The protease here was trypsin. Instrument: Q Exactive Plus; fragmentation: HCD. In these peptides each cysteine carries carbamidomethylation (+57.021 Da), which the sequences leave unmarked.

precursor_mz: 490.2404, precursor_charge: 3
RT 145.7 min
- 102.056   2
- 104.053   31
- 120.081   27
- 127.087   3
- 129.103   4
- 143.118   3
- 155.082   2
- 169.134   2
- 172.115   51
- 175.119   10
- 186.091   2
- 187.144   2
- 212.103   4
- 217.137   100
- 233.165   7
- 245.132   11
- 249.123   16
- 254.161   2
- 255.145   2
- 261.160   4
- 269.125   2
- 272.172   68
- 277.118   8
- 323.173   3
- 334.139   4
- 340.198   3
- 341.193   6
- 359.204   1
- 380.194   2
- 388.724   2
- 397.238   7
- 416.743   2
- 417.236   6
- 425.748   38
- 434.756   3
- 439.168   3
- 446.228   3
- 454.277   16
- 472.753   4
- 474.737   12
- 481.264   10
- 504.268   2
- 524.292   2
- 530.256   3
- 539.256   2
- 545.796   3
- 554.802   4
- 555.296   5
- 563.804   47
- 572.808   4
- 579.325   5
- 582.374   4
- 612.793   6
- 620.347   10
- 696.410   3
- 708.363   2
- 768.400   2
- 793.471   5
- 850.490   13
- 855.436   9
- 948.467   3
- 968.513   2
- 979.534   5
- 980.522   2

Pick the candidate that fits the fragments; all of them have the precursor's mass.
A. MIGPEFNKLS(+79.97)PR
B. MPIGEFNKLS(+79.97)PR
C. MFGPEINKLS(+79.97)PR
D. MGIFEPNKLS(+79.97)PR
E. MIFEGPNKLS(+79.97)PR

Answer: E (MIFEGPNKLS(+79.97)PR). The b and y ions that match come to 5 for A, 3 for B, 3 for C, 4 for D and 9 for E.

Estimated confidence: confident
Peak assignments: imm. E = 102.056; imm. M = 104.053; imm. F = 120.081; internal-GP-CO = 127.087; internal-GP = 155.082; y(1) = 175.119; internal-PN = 212.103; a(2) = 217.137; internal-IF-CO = 233.165; b(2) = 245.132; internal-FE-CO = 249.123; y(2)-H2O = 254.161; y(2)-NH3 = 255.145; internal-IF = 261.160; internal-GPN = 269.125; y(2) = 272.172; internal-FE = 277.118; internal-FEG = 334.139; internal-PNK = 340.198; y(3)-H3PO4 = 341.193; y(7)-H3PO4(2+) = 397.238; y(8)-H3PO4(2+) = 425.748; y(3) = 439.168; y(7)(2+) = 446.228; y(4)-H3PO4 = 454.277; y(8)(2+) = 474.737; y(9)-H2O(2+) = 530.256; y(9)(2+) = 539.256; y(10)-H3PO4(2+) = 563.804; y(5)-H3PO4 = 582.374; y(10)(2+) = 612.793; y(11)-H3PO4(2+) = 620.347; y(6)-H3PO4 = 696.410; y(7)-H3PO4 = 793.471; y(8)-H3PO4 = 850.490; y(8) = 948.467; y(9)-H3PO4 = 979.534